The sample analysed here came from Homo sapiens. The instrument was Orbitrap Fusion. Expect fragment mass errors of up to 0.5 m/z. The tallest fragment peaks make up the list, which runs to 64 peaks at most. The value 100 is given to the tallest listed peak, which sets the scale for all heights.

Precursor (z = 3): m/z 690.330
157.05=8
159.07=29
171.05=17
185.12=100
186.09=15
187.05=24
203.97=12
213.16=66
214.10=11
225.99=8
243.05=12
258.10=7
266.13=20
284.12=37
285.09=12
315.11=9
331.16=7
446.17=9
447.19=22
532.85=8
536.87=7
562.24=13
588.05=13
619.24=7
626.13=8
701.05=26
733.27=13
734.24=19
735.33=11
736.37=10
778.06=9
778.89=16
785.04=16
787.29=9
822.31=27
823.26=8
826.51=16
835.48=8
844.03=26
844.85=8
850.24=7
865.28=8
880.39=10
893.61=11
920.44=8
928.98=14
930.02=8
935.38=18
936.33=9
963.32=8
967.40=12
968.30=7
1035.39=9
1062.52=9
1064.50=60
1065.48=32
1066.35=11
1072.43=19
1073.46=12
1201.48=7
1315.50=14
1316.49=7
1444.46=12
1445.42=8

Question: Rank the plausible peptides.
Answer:
1) VLAVNQENEHLMEDYEK[+8.0142] [99%]

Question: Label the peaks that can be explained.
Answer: a2 185.12 | b2 213.16 | y2 or b3 284.12 | y6 822.31 | y13²⁺ 844.03 | y3 447.19 | b3-H2O or y2-H2O 266.13 | y8 1072.43 | y7 935.38 | y10 1315.50 | y15²⁺ 928.98 | y4 562.24 | y8 M+1 1073.46 | y11 1444.46 | b15²⁺ or y14²⁺ 893.61 | y12²⁺ 787.29 | y7 M+1 936.33 | y11 M+1 1445.42 | y6 M+1 823.26 | y10 M+1 1316.49 | y9 1201.48 | y8²⁺ 536.87

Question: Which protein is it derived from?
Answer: Alpha-actinin-4 (ACTN4, O43707), residues 284 to 300.